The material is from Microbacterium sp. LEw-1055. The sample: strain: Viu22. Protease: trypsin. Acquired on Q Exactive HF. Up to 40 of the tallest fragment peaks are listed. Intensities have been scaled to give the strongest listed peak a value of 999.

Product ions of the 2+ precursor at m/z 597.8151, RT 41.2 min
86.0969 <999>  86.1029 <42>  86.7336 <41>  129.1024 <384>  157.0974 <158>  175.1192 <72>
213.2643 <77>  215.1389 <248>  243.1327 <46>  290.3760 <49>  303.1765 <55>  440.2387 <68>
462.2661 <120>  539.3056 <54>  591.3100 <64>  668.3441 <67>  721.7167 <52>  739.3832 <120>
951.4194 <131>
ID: GVADIAEVHAGR
Confidence in the match: 99%
Alternatives: nothing close
Theoretical neutral mass: 1193.6153 Da; Explained intensity: 69%; Cleavages seen: 7 of 11; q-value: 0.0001; Precursor neutral mass: 1193.616 Da; Order not fixed by the main ion series: G1-V2, A3-I5, A10-G11
Annotated peaks:
86.0969 → imm L/I
129.1024 → a2
157.0974 → b2
175.1192 → y1
303.1765 → y3
440.2387 → y4
539.3056 → y5
668.3441 → y6
739.3832 → y7